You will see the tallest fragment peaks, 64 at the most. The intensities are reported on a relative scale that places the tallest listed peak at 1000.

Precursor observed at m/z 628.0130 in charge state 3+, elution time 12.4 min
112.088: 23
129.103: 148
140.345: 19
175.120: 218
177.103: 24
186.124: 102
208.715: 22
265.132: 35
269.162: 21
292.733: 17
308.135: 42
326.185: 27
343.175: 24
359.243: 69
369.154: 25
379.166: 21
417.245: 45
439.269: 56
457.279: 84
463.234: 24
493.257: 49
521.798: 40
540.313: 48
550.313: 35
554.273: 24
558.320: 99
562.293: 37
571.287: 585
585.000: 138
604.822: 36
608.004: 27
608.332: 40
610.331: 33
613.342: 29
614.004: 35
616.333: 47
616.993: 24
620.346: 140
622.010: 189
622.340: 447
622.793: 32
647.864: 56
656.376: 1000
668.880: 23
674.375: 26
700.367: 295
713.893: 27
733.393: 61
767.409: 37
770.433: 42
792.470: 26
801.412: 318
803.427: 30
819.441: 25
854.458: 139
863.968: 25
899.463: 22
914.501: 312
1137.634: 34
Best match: EGRLDPVVGREKEIER (high)
Mods: none
Formula: C79H136N26O27
Calculated monoisotopic mass: 1881.0068 Da
Intensity explained: 59%
Backbone bonds with an ion: 10 of 15
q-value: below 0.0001
From protein: ATP-dependent Clp protease ATP-binding subunit signature (DEACI_0692, A0A8S0VVS2)
Taxon: Acididesulfobacillus acetoxydans
Observed mass: 1881.017 Da
Interpreted peaks: {"imm. R-NH3": 112.088, "y1": 175.120, "y4-NH3^2+": 265.132, "b3": 343.175, "y3": 417.245, "b10^2+": 540.313, "y9^2+": 558.320, "b5": 571.287, "y15^3+": 585.000, "b11^2+": 604.822, "precursor-H2O^3+": 622.010, "precursor-NH3^3+": 622.340, "y11-NH3^2+": 647.864, "y11^2+": 656.376, "b12^2+": 668.880, "y5": 674.375, "y12^2+": 713.893, "b13^2+": 733.393, "b7": 767.409, "y13^2+": 770.433, "y6": 803.427, "b15^2+": 854.458}

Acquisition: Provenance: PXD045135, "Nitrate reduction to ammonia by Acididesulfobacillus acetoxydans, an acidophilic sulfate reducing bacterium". Material from Acididesulfobacillus acetoxydans was analysed. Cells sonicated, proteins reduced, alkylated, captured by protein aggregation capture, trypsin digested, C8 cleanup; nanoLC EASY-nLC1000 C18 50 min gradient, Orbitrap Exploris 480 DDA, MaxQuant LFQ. Experimental condition: strain: DSM 29876; material: cells; medium: anoxic basal medium with glycerol and yeast extract; time: mid-exponential phase; treatment: nitrate as electron acceptor (20 mM nitrate). The proteins underwent trypsin digestion. Data were collected with HCD fragmentation on Orbitrap Exploris 480.